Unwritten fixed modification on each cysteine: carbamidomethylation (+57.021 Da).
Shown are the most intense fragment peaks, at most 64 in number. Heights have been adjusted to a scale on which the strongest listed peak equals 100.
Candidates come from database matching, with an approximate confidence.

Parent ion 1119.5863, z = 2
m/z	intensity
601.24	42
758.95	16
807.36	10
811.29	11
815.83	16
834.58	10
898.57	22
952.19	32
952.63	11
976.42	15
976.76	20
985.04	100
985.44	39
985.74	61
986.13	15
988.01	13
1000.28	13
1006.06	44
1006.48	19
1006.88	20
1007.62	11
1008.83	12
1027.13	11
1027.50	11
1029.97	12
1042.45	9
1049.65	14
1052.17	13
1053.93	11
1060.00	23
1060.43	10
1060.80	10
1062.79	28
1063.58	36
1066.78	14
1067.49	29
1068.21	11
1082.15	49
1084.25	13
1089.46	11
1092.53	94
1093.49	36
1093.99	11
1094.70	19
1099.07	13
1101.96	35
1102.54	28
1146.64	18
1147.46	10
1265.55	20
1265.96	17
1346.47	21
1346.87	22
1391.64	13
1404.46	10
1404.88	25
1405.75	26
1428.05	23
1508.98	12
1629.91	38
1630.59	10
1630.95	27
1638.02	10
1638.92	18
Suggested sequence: VGIPNQPQPSQPPSPIPANGSR
Confidence: very likely, 90%
Also possible: none found
Mods: none | Calculated mass: 2237.1553 Da | Intensity explained: 31% | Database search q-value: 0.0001 | Neutral mass: 2237.158 Da
Labelled peaks: 601.24 y6 | 811.29 y8 | 898.57 y9 | 1092.53 y11 | 1404.88 y14 | 1629.91 y16 | 985.04 y19 2+ | 834.58 b8 | 1146.64 b11 | 1638.02 b16 | 1093.49 y11 isotope | 1147.46 b11 isotope | 1405.75 y14 isotope

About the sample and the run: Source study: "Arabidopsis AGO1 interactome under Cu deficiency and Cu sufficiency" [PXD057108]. Derived from Arabidopsis thaliana. Recorded for this sample: strain: Col-0; material: seedlings; time: 12 days growth; extract: Strep-Tactin affinity purification of TST-AGO1 complexes. Digest: trypsin. Run on Orbitrap Fusion, fragmented with CID. Fragment masses are of low resolution, good to about 0.5 m/z.